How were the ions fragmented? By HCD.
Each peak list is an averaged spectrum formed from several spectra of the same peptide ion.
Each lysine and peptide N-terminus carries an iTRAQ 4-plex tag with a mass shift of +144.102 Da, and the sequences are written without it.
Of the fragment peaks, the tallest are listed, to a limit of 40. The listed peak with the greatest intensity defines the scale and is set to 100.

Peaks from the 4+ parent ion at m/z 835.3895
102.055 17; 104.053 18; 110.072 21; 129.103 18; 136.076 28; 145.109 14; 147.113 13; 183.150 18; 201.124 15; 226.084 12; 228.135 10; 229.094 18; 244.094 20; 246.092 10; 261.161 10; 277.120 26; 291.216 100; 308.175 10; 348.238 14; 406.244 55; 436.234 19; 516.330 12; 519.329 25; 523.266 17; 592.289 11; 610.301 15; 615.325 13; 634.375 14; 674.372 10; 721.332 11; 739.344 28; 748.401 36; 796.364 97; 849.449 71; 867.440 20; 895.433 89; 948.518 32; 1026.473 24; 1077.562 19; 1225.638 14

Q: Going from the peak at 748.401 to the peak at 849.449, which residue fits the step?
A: The gap equals 101.048 and corresponds to threonine (T), which has a residue mass of 101.048.

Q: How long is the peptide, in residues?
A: The peptide is 26 residues long.

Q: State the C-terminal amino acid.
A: K, lysine.

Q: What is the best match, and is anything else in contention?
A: YQSSEGVMNENNENNFLFEVTDNLDK (prob. 0.99)

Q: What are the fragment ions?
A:
- 102.055: imm(E)
- 104.053: imm(M)
- 136.076: imm(Y)
- 145.109: tag ion
- 201.124: int(VT)
- 226.084: int(NE-H2O)
- 228.135: int(NL)
- 229.094: int(NN)
- 244.094: int(NE)
- 246.092: int(MN)
- 261.161: int(FL)
- 277.120: int(FE)
- 291.216: y1
- 308.175: b1
- 406.244: y2
- 436.234: b2
- 519.329: y3
- 523.266: b3
- 592.289: b4-H2O
- 610.301: b4
- 721.332: b5-H2O
- 739.344: b5
- 748.401: y5
- 796.364: b6
- 849.449: y6
- 867.440: a7
- 895.433: b7
- 948.518: y7
- 1026.473: b8
- 1077.562: y8